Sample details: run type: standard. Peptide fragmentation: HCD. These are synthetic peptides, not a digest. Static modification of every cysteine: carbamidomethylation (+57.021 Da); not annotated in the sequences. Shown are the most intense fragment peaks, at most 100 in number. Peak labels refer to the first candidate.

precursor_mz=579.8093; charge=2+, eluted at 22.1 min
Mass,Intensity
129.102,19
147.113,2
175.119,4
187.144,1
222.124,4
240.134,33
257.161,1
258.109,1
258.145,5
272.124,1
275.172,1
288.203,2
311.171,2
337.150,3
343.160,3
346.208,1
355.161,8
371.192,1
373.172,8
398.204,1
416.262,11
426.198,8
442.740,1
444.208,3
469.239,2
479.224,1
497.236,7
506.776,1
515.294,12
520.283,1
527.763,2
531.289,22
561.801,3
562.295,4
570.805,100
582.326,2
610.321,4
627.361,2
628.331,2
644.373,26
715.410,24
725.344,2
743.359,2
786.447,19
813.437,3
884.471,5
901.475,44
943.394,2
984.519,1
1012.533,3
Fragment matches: y1 +R 175.12; y2 +L 288.20; y3 +Q 416.26; y4 +D 531.29; y5 +I 644.37; y6 +A 715.41; y7 +A 786.45; y8 +D 901.48; y9++ +K 515.29; b2 +EK 258.15; b3 +D 373.17; b4 +A 444.21; b6 +AI 628.33; b7 +D 743.36; y9-NH3++ 506.78; b2-H2O 240.13; b3-H2O 355.16; b4-H2O 426.20; b5-H2O 497.24; b6-H2O 610.32; b7-H2O 725.34; precursor-H2O++ 570.81; internal DAA 258.11; internal DAAI 371.19
Rank 1: EKDAAIDQLR (prob. 99%)
Modifications: none | Monoisotopic mass: 1157.6041 Da | Residues whose order the peaks leave open: none